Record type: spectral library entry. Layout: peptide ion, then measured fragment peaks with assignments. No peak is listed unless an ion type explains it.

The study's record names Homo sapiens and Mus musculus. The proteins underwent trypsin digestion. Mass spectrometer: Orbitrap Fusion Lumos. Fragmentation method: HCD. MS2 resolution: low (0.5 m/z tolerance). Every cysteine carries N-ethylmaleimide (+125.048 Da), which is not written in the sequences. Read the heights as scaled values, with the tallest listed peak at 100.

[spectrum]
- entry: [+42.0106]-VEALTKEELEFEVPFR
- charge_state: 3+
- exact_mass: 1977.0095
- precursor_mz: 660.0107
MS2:
175.2=27 <y1>
243.2=100 <a2>
271.2=77 <b2>
342.2=43 <b3>
419.3=96 <y3>
420.2=25 <y3 isotope>
455.2=18 <b4>
518.3=70 <y4>
629.3=22 <y5-H2O>
647.3=59 <y5>
712.0=31 <y11²⁺>
762.7=23 <y12²⁺>
794.4=79 <y6>
795.3=37 <y6 isotope>
854.6=40 <y14²⁺>
923.5=55 <y7>
924.5=32 <y7 isotope>
942.5=21 <b8>
1036.6=26 <y8>
1165.6=28 <y9>
1294.7=32 <y10>
Estimated probability: 0.85